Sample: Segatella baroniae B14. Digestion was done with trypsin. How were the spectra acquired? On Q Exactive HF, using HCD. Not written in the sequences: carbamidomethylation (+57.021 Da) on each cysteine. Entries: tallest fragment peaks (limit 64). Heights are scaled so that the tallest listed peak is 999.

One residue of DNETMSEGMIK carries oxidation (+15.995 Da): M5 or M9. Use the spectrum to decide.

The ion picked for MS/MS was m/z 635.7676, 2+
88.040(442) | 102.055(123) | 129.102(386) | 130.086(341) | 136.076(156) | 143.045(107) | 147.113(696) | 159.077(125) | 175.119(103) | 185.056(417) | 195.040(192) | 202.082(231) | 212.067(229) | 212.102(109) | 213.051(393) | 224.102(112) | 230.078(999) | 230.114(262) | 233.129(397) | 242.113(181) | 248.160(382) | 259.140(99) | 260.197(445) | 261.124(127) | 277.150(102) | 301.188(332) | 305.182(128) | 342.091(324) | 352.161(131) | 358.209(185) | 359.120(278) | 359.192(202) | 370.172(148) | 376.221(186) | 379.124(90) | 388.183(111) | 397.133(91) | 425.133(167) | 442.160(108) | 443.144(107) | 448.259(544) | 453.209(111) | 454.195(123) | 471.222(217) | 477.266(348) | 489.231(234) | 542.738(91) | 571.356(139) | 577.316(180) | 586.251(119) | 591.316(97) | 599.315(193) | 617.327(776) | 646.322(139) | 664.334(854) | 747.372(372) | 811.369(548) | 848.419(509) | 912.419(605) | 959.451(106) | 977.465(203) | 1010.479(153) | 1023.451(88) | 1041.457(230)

So it is M5: DNETM[+15.9949]SEGMIK. It is M5, and not M9, that fits y4 at 448.259 and y6 at 664.334.

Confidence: almost certain, 99%
Ions assigned: 230.078 (b2) | 664.334 (y6) | 147.113 (y1) | 912.419 (y8) | 811.369 (y7) | 448.259 (y4) | 848.419 (y8-CH4SO) | 260.197 (y2) | 88.040 (a1) | 213.051 (b2-NH3) | 129.102 (y1-H2O) | 747.372 (y7-CH4SO) | 130.086 (y1-NH3) | 342.091 (b3-NH3) | 359.120 (b3) | 202.082 (a2) | 1041.457 (y9) | 212.067 (b2-H2O) | 977.465 (y9-CH4SO) | 646.322 (y6-H2O) | 102.055 (Imm-E) | 442.160 (b4-H2O) | 443.144 (b4-NH3) | 1023.451 (y9-H2O)